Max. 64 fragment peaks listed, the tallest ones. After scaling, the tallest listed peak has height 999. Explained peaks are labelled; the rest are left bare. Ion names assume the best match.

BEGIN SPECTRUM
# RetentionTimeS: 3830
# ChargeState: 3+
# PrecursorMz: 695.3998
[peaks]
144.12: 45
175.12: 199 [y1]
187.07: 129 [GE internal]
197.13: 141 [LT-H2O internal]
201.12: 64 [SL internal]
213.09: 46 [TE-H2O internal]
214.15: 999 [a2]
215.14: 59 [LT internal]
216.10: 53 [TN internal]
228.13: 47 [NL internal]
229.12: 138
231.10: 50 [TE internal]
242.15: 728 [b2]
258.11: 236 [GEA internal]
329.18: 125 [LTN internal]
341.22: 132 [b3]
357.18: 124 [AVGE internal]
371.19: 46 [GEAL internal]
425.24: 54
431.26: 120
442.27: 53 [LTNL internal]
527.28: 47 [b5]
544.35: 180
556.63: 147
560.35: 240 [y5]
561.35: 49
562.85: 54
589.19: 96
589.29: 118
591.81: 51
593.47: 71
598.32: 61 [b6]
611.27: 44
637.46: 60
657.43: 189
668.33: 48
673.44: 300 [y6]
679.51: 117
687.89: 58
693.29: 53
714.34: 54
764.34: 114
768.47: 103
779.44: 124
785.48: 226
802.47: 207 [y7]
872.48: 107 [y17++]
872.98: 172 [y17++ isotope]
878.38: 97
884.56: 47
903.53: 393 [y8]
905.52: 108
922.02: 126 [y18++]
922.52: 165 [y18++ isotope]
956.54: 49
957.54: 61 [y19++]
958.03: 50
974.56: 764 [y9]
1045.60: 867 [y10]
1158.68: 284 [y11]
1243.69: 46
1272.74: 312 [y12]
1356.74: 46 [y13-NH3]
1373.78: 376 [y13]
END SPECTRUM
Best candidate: [Carbamidomethyl]-LAVGEALTNLAATEIGSLKR, 65%

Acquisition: The protease used was trypsin. Instrument used: Q Exactive HF. Fragmentation used: HCD.